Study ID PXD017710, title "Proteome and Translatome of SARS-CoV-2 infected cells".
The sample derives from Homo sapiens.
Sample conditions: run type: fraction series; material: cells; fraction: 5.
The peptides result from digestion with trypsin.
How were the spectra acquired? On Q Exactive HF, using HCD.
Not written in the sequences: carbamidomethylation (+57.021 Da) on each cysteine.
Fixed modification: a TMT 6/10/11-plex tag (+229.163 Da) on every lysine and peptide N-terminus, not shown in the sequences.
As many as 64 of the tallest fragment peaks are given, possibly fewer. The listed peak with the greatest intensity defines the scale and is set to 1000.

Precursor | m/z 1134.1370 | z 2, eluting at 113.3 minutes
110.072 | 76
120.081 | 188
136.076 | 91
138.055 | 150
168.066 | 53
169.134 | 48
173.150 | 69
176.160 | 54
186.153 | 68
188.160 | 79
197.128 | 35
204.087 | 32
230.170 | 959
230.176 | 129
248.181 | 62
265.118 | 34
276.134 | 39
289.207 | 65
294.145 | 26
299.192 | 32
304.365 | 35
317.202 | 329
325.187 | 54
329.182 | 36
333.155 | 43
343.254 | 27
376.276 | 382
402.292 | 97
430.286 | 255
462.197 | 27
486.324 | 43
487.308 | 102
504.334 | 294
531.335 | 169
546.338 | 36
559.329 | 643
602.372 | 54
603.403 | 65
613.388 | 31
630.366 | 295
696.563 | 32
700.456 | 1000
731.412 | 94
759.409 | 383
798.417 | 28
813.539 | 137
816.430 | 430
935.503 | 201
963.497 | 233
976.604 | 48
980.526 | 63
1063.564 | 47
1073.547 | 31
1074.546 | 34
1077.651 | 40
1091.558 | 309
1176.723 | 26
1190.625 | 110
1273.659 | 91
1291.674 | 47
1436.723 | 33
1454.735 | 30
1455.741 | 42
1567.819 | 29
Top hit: SLEAEGFQVTYLPVQK (99%)
PTMs: only the fixed ones; Explained intensity: 88%; Cleavages seen: 15 of 15; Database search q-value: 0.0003; Measured neutral mass: 2266.259 Da
Ions assigned:
mz,ion
700.46,y4
230.17,whole tag
559.33,b3
816.43,b6
759.41,b5
376.28,y1
317.20,b1
1091.56,b8
630.37,b4
504.33,y2
430.29,b2
963.50,b7
935.50,a7
120.08,immonium F
531.34,a3
813.54,y5
1190.63,b9
487.31,y2-NH3
402.29,a2
731.41,a5
136.08,immonium Y
1273.66,b10-H2O
603.40,y3
289.21,a1
325.19,int PVQ
602.37,a4
169.13,int PV-CO
976.60,y6
1291.67,b10
1063.56,a8
333.16,int GFQ
486.32,y2-H2O
1455.74,b11 iso1
1077.65,y7
276.13,int FQ
329.18,int QVT
197.13,int PV
1074.55,b8-H2O iso1
265.12,int TY
1436.72,b11-H2O
1073.55,b8-H2O
1454.74,b11
1567.82,b12
798.42,b6-H2O
462.20,int EGFQ
1176.72,y8